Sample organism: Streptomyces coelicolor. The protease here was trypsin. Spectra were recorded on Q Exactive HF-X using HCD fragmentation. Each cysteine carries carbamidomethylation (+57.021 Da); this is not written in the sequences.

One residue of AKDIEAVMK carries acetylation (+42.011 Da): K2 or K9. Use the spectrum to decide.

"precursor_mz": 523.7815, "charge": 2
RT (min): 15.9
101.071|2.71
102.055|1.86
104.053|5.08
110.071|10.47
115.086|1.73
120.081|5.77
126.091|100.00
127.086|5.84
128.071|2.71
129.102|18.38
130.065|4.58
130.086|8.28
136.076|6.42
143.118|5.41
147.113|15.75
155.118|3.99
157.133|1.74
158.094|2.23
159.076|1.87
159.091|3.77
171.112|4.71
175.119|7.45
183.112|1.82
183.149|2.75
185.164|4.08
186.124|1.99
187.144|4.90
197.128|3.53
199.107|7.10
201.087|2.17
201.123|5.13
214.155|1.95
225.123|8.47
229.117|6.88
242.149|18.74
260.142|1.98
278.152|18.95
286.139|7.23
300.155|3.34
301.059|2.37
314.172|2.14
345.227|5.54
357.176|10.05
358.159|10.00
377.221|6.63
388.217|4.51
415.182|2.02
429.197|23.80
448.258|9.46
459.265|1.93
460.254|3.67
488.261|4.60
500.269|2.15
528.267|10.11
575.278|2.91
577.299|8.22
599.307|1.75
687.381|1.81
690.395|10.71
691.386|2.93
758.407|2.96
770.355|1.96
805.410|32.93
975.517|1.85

Supporting ion data: b2 at 242.149, y2 at 278.152 and y7 at 805.410. Fit: K2, not K9. It sits on K2: AK[Acetyl]DIEAVMK.

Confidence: 99%
Explained peaks: y1 (147.113) | y2 (278.152) | y3 (377.221) | y4 (448.258) | y5 (577.299) | y7 (805.410) | y8 (975.517) | y8^2 (488.261) | b2 (242.149) | b3 (357.176) | b5 (599.307) | b5^2 (300.155) | y1-H2O (129.102) | y1-NH3 (130.086) | y2-H2O (260.142) | b2-NH3 (225.123) | a2 (214.155) | int IEA (314.172) | int DIE (358.159) | int DIEA (429.197) | int K[Acetyl]DIE (528.267) | Imm-E (102.055) | Imm-M (104.053) | Imm-K(ac)-NH3 (126.091) | Imm-K(ac) (143.118)